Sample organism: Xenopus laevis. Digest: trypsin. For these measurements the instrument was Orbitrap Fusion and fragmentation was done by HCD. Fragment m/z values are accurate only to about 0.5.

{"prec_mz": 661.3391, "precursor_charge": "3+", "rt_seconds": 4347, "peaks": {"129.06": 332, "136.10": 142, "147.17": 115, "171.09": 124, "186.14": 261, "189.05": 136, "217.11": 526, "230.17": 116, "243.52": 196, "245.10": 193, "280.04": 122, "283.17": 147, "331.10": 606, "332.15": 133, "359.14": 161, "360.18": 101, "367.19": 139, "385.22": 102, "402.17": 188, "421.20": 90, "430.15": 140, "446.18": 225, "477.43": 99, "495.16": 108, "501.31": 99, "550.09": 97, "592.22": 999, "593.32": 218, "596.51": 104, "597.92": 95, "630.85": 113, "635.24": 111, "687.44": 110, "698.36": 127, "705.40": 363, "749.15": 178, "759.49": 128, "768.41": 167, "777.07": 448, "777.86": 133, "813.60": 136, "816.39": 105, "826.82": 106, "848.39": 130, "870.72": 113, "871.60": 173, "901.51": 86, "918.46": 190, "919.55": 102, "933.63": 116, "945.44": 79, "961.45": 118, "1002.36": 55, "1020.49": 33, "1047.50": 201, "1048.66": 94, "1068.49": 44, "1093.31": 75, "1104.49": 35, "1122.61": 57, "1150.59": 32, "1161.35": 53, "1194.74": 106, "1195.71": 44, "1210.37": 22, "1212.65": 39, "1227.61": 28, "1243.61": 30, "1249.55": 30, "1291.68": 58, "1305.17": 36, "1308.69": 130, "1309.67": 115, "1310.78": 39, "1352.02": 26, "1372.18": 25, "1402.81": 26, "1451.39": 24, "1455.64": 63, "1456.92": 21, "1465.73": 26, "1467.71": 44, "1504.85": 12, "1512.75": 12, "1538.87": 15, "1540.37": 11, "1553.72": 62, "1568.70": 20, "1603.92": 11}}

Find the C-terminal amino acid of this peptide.
The residue is lysine (K).

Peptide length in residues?
17 residues long.

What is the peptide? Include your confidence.
TDNVPFNFENVLPGKYK (very high, 99%)

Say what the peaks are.
147.17 = y1, 495.16 = y4, 592.22 = y5, 705.40 = y6, 1047.50 = y9, 1194.74 = y10, 597.92 = y10^2+, 1308.69 = y11, 1455.64 = y12, 777.07 = y13^2+, 826.82 = y14^2+, 217.11 = b2, 331.10 = b3, 430.15 = b4, 129.06 = y1-18, 421.20 = y3-17, 901.51 = y8-17, 1291.68 = y11-17, 1161.35 = b10-17, 189.05 = a2, 402.17 = a4, 918.46 = y8 or b16^2+, 136.10 = immonium Y, 593.32 = y5 13C, 1048.66 = y9 13C, 1195.71 = y10 13C, 1309.67 = y11 13C

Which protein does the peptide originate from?
Prealbumin-like fold domain-containing protein (XELAEV_18047512mg, A0A974H1M4), residues 552 to 568; number of other genes with the same peptide: 2.

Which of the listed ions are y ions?
y1, y4, y5, y6, y9, y10, y11, y12, y13 and y14.